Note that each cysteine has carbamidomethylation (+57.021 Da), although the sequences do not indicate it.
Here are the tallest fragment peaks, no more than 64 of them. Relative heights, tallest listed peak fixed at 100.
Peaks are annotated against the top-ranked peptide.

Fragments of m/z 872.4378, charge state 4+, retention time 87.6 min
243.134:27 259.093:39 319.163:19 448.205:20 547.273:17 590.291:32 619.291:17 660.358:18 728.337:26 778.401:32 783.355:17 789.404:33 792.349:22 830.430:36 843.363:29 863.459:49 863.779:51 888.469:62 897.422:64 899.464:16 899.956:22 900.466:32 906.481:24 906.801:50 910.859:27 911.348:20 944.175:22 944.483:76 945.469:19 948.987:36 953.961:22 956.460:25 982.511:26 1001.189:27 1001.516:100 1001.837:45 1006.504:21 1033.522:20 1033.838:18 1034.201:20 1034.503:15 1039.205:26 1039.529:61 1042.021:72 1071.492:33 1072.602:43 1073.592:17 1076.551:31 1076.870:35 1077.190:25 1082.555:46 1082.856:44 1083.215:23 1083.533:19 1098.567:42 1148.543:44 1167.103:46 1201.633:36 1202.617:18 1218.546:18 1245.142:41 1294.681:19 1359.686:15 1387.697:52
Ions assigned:
y5: 590.291
y16²⁺: 899.464
y17²⁺ +V: 948.987
y18²⁺ +D: 1006.504
y19²⁺ +A: 1042.021
y20²⁺ +I: 1098.567
y21²⁺ +H: 1167.103
y21³⁺: 778.401
y23²⁺ +GV: 1245.142
y23³⁺: 830.430
y24²⁺ +V: 1294.681
y24³⁺: 863.459
y25³⁺ +E: 906.481
y26³⁺ +L: 944.175
y28³⁺ +GN: 1001.189
y29³⁺ +N: 1039.205
b2 +EL: 243.134
y19-NH3²⁺: 1033.522
b13-NH3: 1387.697
Top hit: ELENGNLEVGVHIADVSHFIRPGNALDQESAR
Match probability: 0.90
PTMs: none | Elemental formula: C149H236N46O51 | Monoisotopic mass: 3485.7288 Da | Error: -1.9 ppm | Share of listed intensity explained: 30% | Taxon: Homo sapiens | Neutral mass: 3485.722 Da | Order taken from the database: E1-L2, G5-N6, G10-V11, S17-D27, Q28-R32

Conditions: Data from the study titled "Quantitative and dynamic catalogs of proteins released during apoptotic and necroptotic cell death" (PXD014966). The sample under study is from Homo sapiens. The sample: time: 7 h; method: label-free. Proteins were subjected to digestion with trypsin. MS2 fragmentation method: HCD.